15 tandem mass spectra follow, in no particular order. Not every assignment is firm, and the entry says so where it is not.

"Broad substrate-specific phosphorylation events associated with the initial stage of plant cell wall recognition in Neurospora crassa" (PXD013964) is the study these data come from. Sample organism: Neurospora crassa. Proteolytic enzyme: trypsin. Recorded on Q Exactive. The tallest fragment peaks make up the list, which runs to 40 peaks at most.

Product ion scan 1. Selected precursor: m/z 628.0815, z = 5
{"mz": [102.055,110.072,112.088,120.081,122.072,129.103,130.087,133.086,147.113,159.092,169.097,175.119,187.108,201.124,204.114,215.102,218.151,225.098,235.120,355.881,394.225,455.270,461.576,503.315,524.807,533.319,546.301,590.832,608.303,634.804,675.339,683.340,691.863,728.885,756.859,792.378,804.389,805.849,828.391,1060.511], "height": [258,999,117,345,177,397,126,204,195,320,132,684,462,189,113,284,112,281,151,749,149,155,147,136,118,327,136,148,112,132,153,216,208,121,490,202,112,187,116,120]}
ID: WQHS(ph)PDGM(ox)VHSPTLTPHAGAQEEENKR isolated at M+1
Est. probability: 0.40
Close rivals: WQHSPDGM(ox)VHS(ph)PTLTPHAGAQEEENKR isolated at M+1 (prob. 0.30); WQHSPDGM(ox)VHSPTLT(ph)PHAGAQEEENKR isolated at M+1 (prob. 0.15)
Labelled peaks (best match): 102.055 immonium E, 110.072 immonium H, 112.088 immonium R-NH3, 159.092 immonium W, 175.119 y1, 546.301 y4, 634.804 y11++, 675.339 y5, 683.340 y12++, 804.389 y6, 1060.511 y9

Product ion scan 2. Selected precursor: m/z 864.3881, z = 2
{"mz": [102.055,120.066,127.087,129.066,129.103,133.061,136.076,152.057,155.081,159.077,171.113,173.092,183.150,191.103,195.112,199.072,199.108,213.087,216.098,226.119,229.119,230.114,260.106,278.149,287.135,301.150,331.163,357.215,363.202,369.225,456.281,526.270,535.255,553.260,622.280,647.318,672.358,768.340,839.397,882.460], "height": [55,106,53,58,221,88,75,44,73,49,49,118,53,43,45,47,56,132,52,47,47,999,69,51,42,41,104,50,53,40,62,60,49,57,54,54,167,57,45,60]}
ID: KVEVSEPLS(ph)GSESAGAT
Est. probability: 0.35
Close rivals: KVEVSEPLSGS(ph)ESAGAT (prob. 0.30); KVEVSEPLSGSES(ph)AGAT (prob. 0.20)
Labelled peaks (best match): 102.055 y1-H2O, 120.066 y1, 129.066 int. AG, 159.077 int. SA, 173.092 y2-H2O, 191.103 y2, 216.098 int. SAG, 229.119 int. VE, 230.114 y3-H2O, 287.135 int. SAGA, 301.150 y4-H2O, 357.215 b3, 456.281 b4, 672.358 b6

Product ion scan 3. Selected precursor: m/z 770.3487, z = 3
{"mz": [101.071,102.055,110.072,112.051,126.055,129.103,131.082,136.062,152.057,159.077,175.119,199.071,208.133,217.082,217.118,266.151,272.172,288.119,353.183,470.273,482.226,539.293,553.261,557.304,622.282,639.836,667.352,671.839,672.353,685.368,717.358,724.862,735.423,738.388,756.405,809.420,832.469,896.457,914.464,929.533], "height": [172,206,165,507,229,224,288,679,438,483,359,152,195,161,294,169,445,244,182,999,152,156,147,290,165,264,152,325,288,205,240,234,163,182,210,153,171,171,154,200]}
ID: SAESSTISPPASEAS(ph)AAQSPPTR
Est. probability: 0.35
Close rivals: SAESSTISPPASEASAAQS(ph)PPTR (prob. 0.20); SAESSTISPPAS(ph)EASAAQSPPTR (prob. 0.15); SAESSTIS(ph)PPASEASAAQSPPTR (prob. 0.10)
Labelled peaks (best match): 101.071 immonium Q, 102.055 immonium E, 131.082 a2, 159.077 b2, 175.119 y1, 266.151 int. PPA, 288.119 b3, 353.183 int. SPPA, 470.273 y4, 482.226 int. PPASE, 539.293 y5-H2O, 553.261 int. PPASEA, 557.304 y5, 667.352 y6-H2O, 685.368 y6, 724.862 y15-H3PO4++, 738.388 y7-H2O, 756.405 y7, 809.420 y8-H2O, 896.457 y9-H3PO4

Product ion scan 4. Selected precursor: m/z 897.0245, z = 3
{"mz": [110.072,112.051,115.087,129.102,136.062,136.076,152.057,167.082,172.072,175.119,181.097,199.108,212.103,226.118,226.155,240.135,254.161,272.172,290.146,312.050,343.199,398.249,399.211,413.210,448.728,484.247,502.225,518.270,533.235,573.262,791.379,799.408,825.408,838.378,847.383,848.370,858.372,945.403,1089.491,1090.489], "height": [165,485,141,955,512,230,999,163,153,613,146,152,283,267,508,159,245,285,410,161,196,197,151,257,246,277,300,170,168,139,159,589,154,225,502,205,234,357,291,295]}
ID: AAS(ph)PRPGS(ph)HAAYGSSWSGNNAPDDR isolated at M+1
Est. probability: 0.80
Labelled peaks: 110.072 immonium H, 115.087 a2, 136.076 immonium Y, 175.119 y1, 212.103 b3-H3PO4, 290.146 y2, 502.225 y4, 533.235 b11-H3PO4++, 573.262 y5, 858.372 y8, 945.403 y9

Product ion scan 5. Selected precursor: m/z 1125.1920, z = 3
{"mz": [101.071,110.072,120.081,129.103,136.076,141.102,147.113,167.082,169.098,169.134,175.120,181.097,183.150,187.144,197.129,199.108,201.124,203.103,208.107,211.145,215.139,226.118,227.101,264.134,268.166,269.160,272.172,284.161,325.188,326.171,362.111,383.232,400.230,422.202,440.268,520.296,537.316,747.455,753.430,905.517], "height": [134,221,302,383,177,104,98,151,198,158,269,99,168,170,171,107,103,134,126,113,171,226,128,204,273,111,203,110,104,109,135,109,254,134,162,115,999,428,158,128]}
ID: PTYERPSLSPAGT(ph)ASHTRNTSAVSMASTATSR isolated at M+1
Est. probability: 0.20
Close rivals: QFSAPPSPPADADSSAPAVIHIEIDQTGT(ph)GGMK isolated at M+1 (prob. 0.15); QFSAPPSPPADADSSAPAVIHIEIDQT(ph)GTGGMK isolated at M+1 (prob. 0.10)
Labelled peaks (best match): 110.072 immonium H, 136.076 immonium Y, 175.120 y1, 181.097 b2-H2O, 199.108 b2

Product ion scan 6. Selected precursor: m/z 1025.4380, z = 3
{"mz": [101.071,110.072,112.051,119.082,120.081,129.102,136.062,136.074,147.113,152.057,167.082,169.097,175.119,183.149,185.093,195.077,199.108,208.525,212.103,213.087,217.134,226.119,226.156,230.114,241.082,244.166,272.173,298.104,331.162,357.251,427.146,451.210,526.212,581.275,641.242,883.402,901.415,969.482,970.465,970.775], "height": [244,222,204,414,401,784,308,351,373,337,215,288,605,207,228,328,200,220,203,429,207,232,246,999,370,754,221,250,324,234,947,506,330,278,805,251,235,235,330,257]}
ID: TQTPFDNSTTALMPEAPS(ph)SDPDDDQRR isolated at M+2
Est. probability: 0.25
Close rivals: TQTPFDNSTTALMPEAPSS(ph)DPDDDQRR isolated at M+2 (prob. 0.20)
Labelled peaks (best match): 101.071 immonium Q, 120.081 immonium F, 175.119 y1, 212.103 b2-H2O, 213.087 b2-NH3, 230.114 b2, 331.162 b3, 451.210 y7++, 883.402 y7-H2O, 901.415 y7

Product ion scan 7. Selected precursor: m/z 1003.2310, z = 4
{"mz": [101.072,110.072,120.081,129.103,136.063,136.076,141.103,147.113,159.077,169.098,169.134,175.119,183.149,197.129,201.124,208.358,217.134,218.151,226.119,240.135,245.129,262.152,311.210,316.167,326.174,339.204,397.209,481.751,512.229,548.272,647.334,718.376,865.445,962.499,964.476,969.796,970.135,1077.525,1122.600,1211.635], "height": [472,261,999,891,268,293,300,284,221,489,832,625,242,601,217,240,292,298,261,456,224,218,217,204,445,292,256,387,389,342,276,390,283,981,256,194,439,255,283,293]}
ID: TGQSATSNRPMS(ph)PASITSQSKPAAVPVEADPFAVNTDAK isolated at M+1
Est. probability: 0.30
Close rivals: TGQS(ph)ATSNRPMSPASITSQSKPAAVPVEADPFAVNTDAK isolated at M+1 (prob. 0.10); TGQSATS(ph)NRPMSPASITSQSKPAAVPVEADPFAVNTDAK isolated at M+1 (prob. 0.05)
Labelled peaks (best match): 101.072 immonium Q, 120.081 immonium F, 129.103 y1-H2O, 147.113 y1, 159.077 b2, 201.124 y2-NH3, 218.151 y2, 240.135 int. PAA, 316.167 int. PFA, 326.174 int. PVE, 339.204 int. PAAV, 397.209 int. PVEA, 481.751 y9++, 548.272 y5, 647.334 y6, 718.376 y7, 865.445 y8, 962.499 y9, 1077.525 y10

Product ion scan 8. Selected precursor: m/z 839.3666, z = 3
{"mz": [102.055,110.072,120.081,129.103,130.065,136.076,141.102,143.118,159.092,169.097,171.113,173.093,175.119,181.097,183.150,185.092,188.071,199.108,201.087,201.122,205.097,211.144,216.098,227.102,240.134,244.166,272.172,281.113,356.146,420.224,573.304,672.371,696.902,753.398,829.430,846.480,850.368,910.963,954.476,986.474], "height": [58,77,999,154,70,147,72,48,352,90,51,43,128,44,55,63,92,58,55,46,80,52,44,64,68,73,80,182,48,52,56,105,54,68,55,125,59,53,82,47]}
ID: DGSWS(ph)YSGRPGSAGGLM(ox)SFVSASR isolated at M+1
Est. probability: 0.20
Close rivals: DGSWSYSGRPGS(ph)AGGLM(ox)SFVSASR isolated at M+1 (prob. 0.15); DGSWSYS(ph)GRPGSAGGLM(ox)SFVSASR isolated at M+1 (prob. 0.10)
Labelled peaks (best match): 120.081 immonium F, 136.076 immonium Y, 143.118 int. GL-CO, 159.092 immonium W, 171.113 int. GL, 175.119 y1, 216.098 int. GSA, 420.224 y4, 753.398 y7, 986.474 y20-H3PO4++

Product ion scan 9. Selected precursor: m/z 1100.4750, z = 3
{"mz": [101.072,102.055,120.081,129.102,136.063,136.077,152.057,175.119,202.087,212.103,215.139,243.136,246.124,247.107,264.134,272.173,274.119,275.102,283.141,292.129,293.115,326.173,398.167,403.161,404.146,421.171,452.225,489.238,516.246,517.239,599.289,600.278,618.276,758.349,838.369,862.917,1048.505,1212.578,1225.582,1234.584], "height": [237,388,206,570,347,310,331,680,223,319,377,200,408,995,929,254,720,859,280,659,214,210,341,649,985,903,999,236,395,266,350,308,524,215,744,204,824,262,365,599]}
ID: QYELTPNADMSKPSS(ph)RPTS(ph)PLPSSDYNR isolated at M+1
Est. probability: 0.15
Close rivals: QYELTPNADMS(ph)KPSSRPTS(ph)PLPSSDYNR isolated at M+1 (prob. 0.10); QYELTPNADMSKPS(ph)SRPTS(ph)PLPSSDYNR isolated at M+1 (prob. 0.10); QYELTPNADMSKPSSRPT(ph)S(ph)PLPSSDYNR isolated at M+1 (prob. 0.05)
Labelled peaks (best match): 101.072 a1, 102.055 immonium E, 136.077 immonium Y, 175.119 y1, 212.103 int. PN, 215.139 int. LT, 243.136 int. EL, 264.134 a2, 274.119 b2-H2O, 275.102 b2-NH3, 283.141 int. PNA, 292.129 b2, 293.115 int. YE, 398.167 int. PNAD, 403.161 b3-H2O, 404.146 b3-NH3, 421.171 b3, 452.225 y3, 516.246 b4-H2O, 618.276 b5-NH3, 838.369 y7, 1048.505 y9

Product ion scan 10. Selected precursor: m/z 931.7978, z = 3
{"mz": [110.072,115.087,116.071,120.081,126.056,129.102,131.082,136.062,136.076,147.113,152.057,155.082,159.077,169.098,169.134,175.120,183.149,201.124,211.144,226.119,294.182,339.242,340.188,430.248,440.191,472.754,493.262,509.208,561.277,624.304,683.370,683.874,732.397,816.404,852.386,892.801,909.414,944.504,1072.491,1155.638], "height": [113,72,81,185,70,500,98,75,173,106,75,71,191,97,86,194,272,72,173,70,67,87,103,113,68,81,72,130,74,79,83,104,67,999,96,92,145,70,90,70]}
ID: SAVGDTVIARPTGMTT(ph)PLKPSAPAMSR isolated at M+1
Est. probability: 0.30
Close rivals: SAVGDTVIARPTGMT(ph)TPLKPSAPAMSR isolated at M+1 (prob. 0.15); SAVGDT(ph)VIARPTGMTTPLKPSAPAMSR isolated at M+1 (prob. 0.10); SAVGDTVIARPT(ph)GMTTPLKPSAPAMSR isolated at M+1 (prob. 0.05)
Labelled peaks (best match): 131.082 a2, 159.077 b2, 175.120 y1, 339.242 int. PLK, 472.754 y9++, 561.277 y5, 816.404 y8, 944.504 y9

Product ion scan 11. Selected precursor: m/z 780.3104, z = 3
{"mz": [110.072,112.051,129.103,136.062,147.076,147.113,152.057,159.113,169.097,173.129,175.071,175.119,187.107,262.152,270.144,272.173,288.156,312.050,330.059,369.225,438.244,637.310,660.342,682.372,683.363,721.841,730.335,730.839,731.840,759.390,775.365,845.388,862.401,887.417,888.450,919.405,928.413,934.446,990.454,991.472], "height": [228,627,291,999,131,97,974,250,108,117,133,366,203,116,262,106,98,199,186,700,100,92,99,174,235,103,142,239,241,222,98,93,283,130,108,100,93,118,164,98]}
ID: SSITGYGREDM(ox)ST(ph)PSHS(ph)PPR isolated at M+1
Est. probability: 0.35
Close rivals: SSIT(ph)GYGREDM(ox)STPSHS(ph)PPR isolated at M+1 (prob. 0.20); SSITGYGREDM(ox)S(ph)TPSHS(ph)PPR isolated at M+1 (prob. 0.15); SSITGY(ph)GREDM(ox)STPSHS(ph)PPR isolated at M+1 (prob. 0.10)
Labelled peaks (best match): 110.072 immonium H, 147.076 a2, 175.071 b2, 175.119 y1, 270.144 b3-H2O, 272.173 y2, 288.156 b3, 369.225 y3, 438.244 y4-H3PO4, 759.390 y7-H3PO4

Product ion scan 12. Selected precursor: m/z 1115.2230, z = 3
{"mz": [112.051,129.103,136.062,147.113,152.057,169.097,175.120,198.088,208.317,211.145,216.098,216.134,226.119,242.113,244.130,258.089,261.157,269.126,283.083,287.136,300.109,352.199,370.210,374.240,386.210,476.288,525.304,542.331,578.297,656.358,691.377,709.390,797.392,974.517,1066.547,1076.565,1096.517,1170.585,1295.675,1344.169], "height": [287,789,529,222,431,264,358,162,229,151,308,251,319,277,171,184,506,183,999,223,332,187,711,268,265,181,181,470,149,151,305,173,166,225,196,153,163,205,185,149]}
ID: QSAPGSKPGQNTVAPIGTRPSTSNTAT(ph)NPALNK isolated at M+1
Est. probability: 0.25
Close rivals: QSAPGSKPGQNTVAPIGTRPSTSNT(ph)ATNPALNK isolated at M+1 (prob. 0.15); QSAPGSKPGQNTVAPIGTRPSTS(ph)NTATNPALNK isolated at M+1 (prob. 0.15); QSAPGSKPGQNTVAPIGTRPS(ph)TSNTATNPALNK isolated at M+1 (prob. 0.10)
Labelled peaks (best match): 129.103 y1-H2O, 147.113 y1, 198.088 b2-H2O, 216.098 b2, 226.119 int. APG, 242.113 int. PGS, 244.130 y2-NH3, 261.157 y2, 269.126 b3-H2O, 287.136 b3, 370.210 y7-H3PO4++, 374.240 y3, 525.304 y5-NH3, 542.331 y5

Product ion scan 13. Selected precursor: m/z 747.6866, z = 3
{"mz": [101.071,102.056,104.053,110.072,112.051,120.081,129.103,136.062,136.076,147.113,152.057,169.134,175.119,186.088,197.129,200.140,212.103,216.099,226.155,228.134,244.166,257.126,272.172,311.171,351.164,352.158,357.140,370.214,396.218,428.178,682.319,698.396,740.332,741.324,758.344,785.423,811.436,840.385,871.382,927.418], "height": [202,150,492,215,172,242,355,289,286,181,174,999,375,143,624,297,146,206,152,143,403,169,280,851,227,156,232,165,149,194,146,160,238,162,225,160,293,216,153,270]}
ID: QSSAAGQAGMPVNLSGTGLTS(ph)PK isolated at M+2
Est. probability: 0.75
Close rivals: QSSAAGQAGMPVNLSGTGLT(ph)SPK isolated at M+2 (prob. 0.15)
Labelled peaks (best match): 101.071 a1, 104.053 immonium M, 129.103 y1-H2O, 147.113 y1, 216.099 b2, 226.155 y2-H2O, 244.166 y2, 257.126 int. AGQ, 311.171 int. PVN, 357.140 b4-NH3, 428.178 b5-NH3, 682.319 y6, 740.332 b9-H2O, 741.324 b9-NH3, 758.344 b9, 840.385 y8, 871.382 b10-H2O, 927.418 y9

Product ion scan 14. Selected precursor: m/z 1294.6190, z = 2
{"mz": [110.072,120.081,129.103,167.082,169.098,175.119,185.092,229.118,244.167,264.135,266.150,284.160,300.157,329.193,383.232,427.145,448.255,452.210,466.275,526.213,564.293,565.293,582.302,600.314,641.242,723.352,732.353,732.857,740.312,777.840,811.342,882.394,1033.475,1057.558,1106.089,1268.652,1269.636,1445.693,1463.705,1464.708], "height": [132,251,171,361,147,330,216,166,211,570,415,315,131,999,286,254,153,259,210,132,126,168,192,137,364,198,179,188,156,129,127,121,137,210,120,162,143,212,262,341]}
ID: IDAPSVVTIEPPHVSGSGYPSS(ph)PGR isolated at M+2
Est. probability: 0.25
Close rivals: IDAPSVVTIEPPHVS(ph)GSGYPSSPGR isolated at M+2 (prob. 0.20); IDAPSVVTIEPPHVSGS(ph)GYPSSPGR isolated at M+2 (prob. 0.05)
Labelled peaks (best match): 110.072 immonium H, 175.119 y1, 229.118 b2, 266.150 int. PSV-H2O, 284.160 int. PSV, 300.157 b3, 329.193 y3, 383.232 int. PSVV, 565.293 b6-H2O, 582.302 y6-H3PO4, 732.353 y15-H3PO4++, 732.857 y15-H3PO4++ isotope, 1033.475 y11-H3PO4, 1463.705 y15-H3PO4, 1464.708 y15-H3PO4 isotope

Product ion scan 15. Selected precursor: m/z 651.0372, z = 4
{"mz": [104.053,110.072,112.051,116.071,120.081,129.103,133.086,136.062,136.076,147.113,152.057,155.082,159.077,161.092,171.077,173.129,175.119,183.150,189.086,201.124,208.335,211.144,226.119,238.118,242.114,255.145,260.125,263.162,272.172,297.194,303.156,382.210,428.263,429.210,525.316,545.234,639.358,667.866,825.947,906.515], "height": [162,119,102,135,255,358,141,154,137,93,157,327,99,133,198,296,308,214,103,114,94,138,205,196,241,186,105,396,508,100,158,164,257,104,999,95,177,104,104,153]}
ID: TSAATMSS(ph)NPGT(ph)PPFSPGLNPGVPR isolated at M+1
Est. probability: 0.20
Close rivals: TSAATMS(ph)SNPGT(ph)PPFSPGLNPGVPR isolated at M+1 (prob. 0.15); TSAAT(ph)MSSNPGT(ph)PPFSPGLNPGVPR isolated at M+1 (prob. 0.15); TSAATMSSNPGT(ph)PPFS(ph)PGLNPGVPR isolated at M+1 (prob. 0.10)
Labelled peaks (best match): 104.053 immonium M, 120.081 immonium F, 155.082 int. PG, 159.077 int. SA, 161.092 a2, 171.077 b2-H2O, 175.119 y1, 189.086 b2, 242.114 b3-H2O, 255.145 y2-NH3, 260.125 b3, 263.162 y5++, 272.172 y2, 382.210 int. PGLN, 428.263 y4, 525.316 y5, 545.234 b6-H2O, 639.358 y6, 667.866 y13++, 906.515 y9